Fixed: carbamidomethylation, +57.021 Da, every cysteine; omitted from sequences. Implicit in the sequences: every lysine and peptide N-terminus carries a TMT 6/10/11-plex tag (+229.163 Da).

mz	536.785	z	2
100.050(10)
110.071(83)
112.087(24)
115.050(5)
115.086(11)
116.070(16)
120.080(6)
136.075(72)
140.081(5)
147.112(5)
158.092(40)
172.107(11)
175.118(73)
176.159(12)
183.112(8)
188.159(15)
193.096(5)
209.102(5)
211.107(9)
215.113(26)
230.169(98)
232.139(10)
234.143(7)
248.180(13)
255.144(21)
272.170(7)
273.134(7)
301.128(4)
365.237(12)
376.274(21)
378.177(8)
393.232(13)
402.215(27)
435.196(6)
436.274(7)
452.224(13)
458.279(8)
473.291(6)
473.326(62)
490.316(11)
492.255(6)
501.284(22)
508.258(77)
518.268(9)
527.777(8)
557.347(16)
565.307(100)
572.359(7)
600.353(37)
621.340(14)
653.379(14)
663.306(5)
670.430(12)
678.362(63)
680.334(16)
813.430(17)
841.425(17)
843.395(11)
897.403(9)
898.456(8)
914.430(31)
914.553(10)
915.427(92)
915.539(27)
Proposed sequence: YDLGYGR
Est. probability: 99%
Other candidates: none close
Modified residues: only the fixed ones; Theoretical neutral mass: 1071.5552 Da; Stretches of unproven order: none
Fragment matches: 175.12 is y_1, 232.14 is y_2, 452.22 is y_4, 565.31 is y_5, 680.33 is y_6, 393.23 is b_1, 508.26 is b_2, 621.34 is b_3, 678.36 is b_4, 841.43 is b_5, 898.46 is b_6, 158.09 is y_1-NH3, 215.11 is y_2-NH3, 378.18 is y_3-NH3, 435.20 is y_4-NH3, 663.31 is y_6-NH3, 365.24 is a_1, 813.43 is a_5, 527.78 is precursor-H2O^2, 112.09 is imm. R-NH3, 136.08 is imm. Y, 230.17 is tag ion

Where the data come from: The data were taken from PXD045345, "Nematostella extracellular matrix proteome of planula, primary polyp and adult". Sample organism: Nematostella vectensis. The sample: material: decellularized mesoglea (extracellular matrix). The peptides come from proteins digested with trypsin. Mass spectrometer used: Q Exactive.